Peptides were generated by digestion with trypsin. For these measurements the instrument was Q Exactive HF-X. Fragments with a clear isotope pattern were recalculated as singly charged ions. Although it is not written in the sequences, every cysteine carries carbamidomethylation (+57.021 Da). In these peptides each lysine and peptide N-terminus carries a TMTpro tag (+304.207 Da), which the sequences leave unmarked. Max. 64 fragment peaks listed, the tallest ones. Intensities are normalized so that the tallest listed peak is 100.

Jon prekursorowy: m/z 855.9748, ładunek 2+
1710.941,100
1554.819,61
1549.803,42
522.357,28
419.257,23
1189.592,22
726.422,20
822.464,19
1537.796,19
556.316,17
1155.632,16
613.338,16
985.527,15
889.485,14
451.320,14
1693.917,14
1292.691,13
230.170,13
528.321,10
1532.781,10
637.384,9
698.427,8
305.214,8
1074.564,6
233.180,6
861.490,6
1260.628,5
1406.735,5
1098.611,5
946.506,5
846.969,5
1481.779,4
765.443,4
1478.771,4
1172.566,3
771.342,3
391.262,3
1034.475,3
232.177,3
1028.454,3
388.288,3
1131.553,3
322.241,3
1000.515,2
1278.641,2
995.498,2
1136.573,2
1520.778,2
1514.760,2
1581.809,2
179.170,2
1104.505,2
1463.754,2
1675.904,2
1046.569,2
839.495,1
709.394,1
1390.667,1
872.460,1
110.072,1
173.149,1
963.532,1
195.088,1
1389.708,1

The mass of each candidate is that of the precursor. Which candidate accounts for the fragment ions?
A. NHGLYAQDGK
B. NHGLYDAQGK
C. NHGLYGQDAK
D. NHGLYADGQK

Choice C (NHGLYGQDAK).

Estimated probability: 0.99
Peak assignments: y1+ at 451.32, y2+ at 522.36, y3+ at 637.38, y4+ at 765.44, y5+ at 822.46, y6+ at 985.53, y7+ at 1098.61, y8+ at 1155.63, y9+ at 1292.69, b1+ at 419.26, b2+ at 556.32, b3+ at 613.34, b4+ at 726.42, b5+ at 889.49, b6+ at 946.51, b7+ at 1074.56, b8+ at 1189.59, b9+ at 1260.63, b4-NH3+ at 709.39, b5-NH3+ at 872.46, b8-NH3+ at 1172.57, a1+ at 391.26, a2+ at 528.32, a4+ at 698.43, a5+ at 861.49, a7+ at 1046.57, p-H2O++ at 846.97, p+ at 1710.94, int. HG at 195.09, imm(H) at 110.07, whole tag at 305.21